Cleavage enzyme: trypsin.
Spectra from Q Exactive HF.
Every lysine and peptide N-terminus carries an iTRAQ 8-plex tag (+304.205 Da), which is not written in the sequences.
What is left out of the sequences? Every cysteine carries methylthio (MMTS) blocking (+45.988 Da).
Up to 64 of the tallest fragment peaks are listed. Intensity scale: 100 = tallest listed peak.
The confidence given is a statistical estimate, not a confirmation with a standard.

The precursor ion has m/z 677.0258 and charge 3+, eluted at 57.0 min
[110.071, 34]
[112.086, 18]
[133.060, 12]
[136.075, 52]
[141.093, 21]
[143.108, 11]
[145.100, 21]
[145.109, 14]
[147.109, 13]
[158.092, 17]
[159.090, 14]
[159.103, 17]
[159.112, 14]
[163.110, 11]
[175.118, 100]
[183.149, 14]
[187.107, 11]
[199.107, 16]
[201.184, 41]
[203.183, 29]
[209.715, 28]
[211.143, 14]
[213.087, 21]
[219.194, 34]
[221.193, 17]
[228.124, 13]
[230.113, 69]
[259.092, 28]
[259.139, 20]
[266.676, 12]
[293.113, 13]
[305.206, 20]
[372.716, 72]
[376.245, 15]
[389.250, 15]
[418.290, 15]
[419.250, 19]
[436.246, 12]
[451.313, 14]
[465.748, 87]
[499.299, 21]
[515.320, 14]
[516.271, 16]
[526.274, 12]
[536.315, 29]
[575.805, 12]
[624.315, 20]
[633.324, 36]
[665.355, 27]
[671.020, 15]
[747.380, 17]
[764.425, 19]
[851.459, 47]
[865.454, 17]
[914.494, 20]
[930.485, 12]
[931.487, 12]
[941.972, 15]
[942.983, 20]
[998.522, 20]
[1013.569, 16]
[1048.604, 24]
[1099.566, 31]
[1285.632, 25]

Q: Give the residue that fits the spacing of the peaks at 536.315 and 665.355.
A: Subtraction gives 129.040, which matches the residue mass of glutamate (E) (129.043).

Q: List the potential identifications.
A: ARPDADTFSVEFLTR
Match confidence: 99%

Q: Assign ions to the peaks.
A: y1 (175.12), b6 2+ (465.75), b4 2+ (372.72), y7 (851.46), b9 2+ (633.32), y9 (1099.57), y4 (536.32), y5 (665.36), y11 (1285.63), int(PD) (213.09), y2-NH3 (259.14), b9-H2O 2+ (624.32), y8 (998.52), y6 (764.43), Imm-R-NH3 (112.09), y1-NH3 (158.09), b11 2+ (747.38), b7 2+ (516.27), p-H2O 3+ (671.02), b1 (376.25), y3 (389.25), b2-NH3 (515.32), int(SV-CO) (159.11), b6 13C (931.49), b2 2+ (266.68), b6 (930.49), int(SV) (187.11)

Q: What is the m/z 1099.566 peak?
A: Assignment for m/z 1099.566: y9, i.e. the last 9 residues (TFSVEFLTR), charge 1+.